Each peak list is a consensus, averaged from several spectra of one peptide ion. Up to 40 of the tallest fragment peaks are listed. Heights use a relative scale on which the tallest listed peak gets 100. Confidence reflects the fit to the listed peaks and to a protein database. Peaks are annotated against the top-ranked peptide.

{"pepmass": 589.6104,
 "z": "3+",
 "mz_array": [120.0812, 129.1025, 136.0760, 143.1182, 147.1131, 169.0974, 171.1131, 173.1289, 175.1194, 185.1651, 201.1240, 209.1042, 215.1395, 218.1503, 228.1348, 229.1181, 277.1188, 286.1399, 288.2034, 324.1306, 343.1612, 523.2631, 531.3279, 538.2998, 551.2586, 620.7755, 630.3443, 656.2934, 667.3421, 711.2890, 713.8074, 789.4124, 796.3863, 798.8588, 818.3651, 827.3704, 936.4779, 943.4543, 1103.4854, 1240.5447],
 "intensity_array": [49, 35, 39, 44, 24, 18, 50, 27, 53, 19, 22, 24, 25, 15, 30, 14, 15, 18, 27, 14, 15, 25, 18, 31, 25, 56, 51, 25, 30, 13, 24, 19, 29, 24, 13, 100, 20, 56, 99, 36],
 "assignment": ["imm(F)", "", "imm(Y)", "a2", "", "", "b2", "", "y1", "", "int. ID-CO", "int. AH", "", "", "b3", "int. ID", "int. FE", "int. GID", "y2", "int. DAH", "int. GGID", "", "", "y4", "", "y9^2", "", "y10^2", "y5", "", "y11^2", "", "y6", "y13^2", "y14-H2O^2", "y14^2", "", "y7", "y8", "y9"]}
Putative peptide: IGGIDAHC[Carbamidomethyl]FEESYLR
Confidence: 0.99
Modifications: carbamidomethylation on C8 | Calculated mass: 1765.8094 Da | Matched intensity: 74% | Bond coverage: 13 of 14 | Source protein: Inducible ornithine decarboxylase (speF, P24169) | Residues: 252-266 | Protein's organism: Escherichia coli

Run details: Taxonomy: Escherichia coli. Fragmented by HCD.